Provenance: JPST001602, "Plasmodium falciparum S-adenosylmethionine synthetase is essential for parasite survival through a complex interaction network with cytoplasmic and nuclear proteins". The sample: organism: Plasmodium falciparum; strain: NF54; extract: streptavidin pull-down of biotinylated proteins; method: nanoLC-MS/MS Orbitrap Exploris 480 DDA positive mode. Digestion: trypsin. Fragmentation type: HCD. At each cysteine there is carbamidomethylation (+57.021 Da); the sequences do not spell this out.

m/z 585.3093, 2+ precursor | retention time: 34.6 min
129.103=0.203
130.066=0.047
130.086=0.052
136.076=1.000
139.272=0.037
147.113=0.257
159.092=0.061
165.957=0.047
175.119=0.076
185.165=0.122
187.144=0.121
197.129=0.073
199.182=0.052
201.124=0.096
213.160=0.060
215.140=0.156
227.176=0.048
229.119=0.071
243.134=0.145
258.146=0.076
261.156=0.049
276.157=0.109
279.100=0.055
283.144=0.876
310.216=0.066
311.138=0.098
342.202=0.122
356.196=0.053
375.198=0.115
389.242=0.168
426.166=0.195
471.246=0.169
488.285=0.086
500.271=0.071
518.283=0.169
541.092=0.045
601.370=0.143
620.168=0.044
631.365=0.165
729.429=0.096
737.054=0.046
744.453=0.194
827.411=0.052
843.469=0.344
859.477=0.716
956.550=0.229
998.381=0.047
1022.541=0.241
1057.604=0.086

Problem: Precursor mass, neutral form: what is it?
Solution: Take the m/z, subtract 1.00728, multiply what remains by 2, and you get 1168.604 Da.

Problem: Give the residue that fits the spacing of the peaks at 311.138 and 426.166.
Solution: Subtraction gives 115.028, which matches the residue mass of aspartate (D) (115.027).

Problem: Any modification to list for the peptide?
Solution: Nope.

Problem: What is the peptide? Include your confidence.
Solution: FYDLIELEK 0.99

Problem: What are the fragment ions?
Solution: 136.076 Y immonium | 283.144 a2 | 859.477 y7 | 147.113 y1 | 1022.541 y8 | 129.103 y1-H2O | 426.166 b3 | 744.453 y6 | 471.246 internal-DLIE | 518.283 y4 | 389.242 y3 | 631.365 y5 | 215.140 internal-IE-CO | 243.134 internal-IE | 342.202 internal-DLI | 276.157 y2 | 311.138 b2 | 201.124 internal-DL-CO | 258.146 y2-H2O | 229.119 internal-DL | 500.271 y4-H2O | 279.100 internal-YD | 130.086 y1-NH3 | 199.182 internal-LI-CO | 227.176 internal-LI